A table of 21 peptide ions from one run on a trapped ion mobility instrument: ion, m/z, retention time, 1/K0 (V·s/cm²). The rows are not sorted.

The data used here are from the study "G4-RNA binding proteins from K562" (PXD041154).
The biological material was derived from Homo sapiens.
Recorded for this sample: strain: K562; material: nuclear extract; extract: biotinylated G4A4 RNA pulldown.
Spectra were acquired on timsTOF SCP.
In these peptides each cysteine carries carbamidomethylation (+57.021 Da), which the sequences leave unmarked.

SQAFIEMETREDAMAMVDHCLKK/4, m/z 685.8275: 30.7 min, 1/K0 0.933
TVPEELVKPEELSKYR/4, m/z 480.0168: 23.5 min, 1/K0 0.821
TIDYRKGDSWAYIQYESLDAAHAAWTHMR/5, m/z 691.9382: 36.1 min, 1/K0 0.935
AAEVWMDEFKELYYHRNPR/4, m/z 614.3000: 33.4 min, 1/K0 0.832
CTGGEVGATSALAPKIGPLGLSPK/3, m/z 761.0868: 28.7 min, 1/K0 1.052
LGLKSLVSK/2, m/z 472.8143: 19.2 min, 1/K0 0.821
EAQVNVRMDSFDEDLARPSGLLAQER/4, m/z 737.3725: 30.7 min, 1/K0 0.961
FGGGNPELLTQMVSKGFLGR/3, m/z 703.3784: 40.4 min, 1/K0 0.960
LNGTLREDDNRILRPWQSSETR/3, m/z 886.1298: 21.6 min, 1/K0 0.977
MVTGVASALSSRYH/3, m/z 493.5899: 21.7 min, 1/K0 0.834
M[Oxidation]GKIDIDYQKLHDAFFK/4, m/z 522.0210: 30.2 min, 1/K0 0.812
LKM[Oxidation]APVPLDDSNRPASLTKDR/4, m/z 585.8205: 15.6 min, 1/K0 0.896
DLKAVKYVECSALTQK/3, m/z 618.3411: 23.6 min, 1/K0 0.884
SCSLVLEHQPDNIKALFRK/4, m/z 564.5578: 25.4 min, 1/K0 0.805
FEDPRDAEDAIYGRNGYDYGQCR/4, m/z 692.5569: 24.7 min, 1/K0 0.912
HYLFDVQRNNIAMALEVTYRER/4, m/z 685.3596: 34.2 min, 1/K0 0.968
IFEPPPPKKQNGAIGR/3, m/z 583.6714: 13.2 min, 1/K0 0.840
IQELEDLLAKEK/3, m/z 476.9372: 28.1 min, 1/K0 0.765
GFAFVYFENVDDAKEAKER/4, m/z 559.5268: 30.5 min, 1/K0 0.844
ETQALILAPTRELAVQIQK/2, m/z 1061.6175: 31.1 min, 1/K0 1.242
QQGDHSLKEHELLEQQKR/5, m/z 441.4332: 11.1 min, 1/K0 0.758